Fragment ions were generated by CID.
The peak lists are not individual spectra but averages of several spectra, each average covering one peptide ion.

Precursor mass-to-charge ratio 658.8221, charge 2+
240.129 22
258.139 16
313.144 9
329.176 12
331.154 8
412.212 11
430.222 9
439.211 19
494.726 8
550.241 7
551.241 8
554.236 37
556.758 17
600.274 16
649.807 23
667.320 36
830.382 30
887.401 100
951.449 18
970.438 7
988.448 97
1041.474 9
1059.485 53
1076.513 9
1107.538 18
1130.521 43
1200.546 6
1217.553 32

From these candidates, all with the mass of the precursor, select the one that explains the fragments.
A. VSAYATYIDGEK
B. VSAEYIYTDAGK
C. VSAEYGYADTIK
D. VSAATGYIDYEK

VSAATGYIDYEK (D).

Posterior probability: 0.99
Fragment assignments:
m/z 240.129: b3-H2O+
m/z 258.139: b3+
m/z 329.176: b4+
m/z 331.154: internal SAAT
m/z 412.212: b5-H2O+
m/z 430.222: b5+
m/z 439.211: y3+
m/z 494.726: y8++
m/z 554.236: y4+
m/z 556.758: y10-H2O++
m/z 600.274: y11-H2O++
m/z 649.807: parent-H2O++
m/z 667.320: y5+
m/z 830.382: y6+
m/z 887.401: y7+
m/z 970.438: y8-H2O+
m/z 988.448: y8+
m/z 1041.474: b10+
m/z 1059.485: y9+
m/z 1130.521: y10+
m/z 1217.553: y11+